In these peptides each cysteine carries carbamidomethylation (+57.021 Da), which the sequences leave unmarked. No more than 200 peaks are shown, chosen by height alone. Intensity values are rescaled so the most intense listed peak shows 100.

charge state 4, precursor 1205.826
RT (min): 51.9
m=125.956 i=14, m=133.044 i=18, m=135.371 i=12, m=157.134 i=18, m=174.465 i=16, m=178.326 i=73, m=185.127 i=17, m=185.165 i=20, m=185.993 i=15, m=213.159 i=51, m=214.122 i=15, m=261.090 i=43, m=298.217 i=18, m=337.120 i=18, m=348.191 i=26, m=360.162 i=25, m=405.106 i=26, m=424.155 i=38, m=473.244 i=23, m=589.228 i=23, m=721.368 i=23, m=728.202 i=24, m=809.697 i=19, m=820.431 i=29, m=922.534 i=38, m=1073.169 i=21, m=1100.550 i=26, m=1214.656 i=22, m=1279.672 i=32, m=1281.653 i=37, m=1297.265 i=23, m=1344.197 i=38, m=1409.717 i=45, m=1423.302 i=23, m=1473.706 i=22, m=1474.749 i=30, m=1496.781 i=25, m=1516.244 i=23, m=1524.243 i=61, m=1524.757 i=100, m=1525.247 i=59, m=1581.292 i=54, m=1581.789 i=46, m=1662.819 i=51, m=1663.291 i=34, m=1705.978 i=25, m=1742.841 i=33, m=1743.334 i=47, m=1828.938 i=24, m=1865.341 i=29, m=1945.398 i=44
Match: LVMEYLAICDECYITEMEMLLNEKGEFTIETEGKTFQLTK (confidence 0.60) or other (confidence 0.40)
Measured neutral mass: 4819.275 Da
Assigned peaks: y26^2 isotope = 1524.757, y26^2 = 1524.243, y26^2 2nd isotope = 1525.247, b2 = 213.159, internal MEY = 424.155, y8 = 922.534, y11 = 1281.653, b7 = 820.431, y19^2 = 1100.550, internal YLA = 348.191, internal CDE = 405.106, y16 = 1828.938, b4 = 473.244, y25^2 = 1473.706, a2 = 185.165, imm. C(cam) = 133.044

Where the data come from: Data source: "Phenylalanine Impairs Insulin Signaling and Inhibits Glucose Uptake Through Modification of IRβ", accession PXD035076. The sample material stems from Homo sapiens. Recorded for this sample: strain: HepG2; material: cells; genotype: ectopic expression of FLAG-tagged insulin receptor; extract: anti-FLAG immunoprecipitate of insulin receptor, on-bead trypsin digest. The proteins had been digested by trypsin. Mass spectrometer: Orbitrap Fusion Lumos. Fragmentation method: HCD.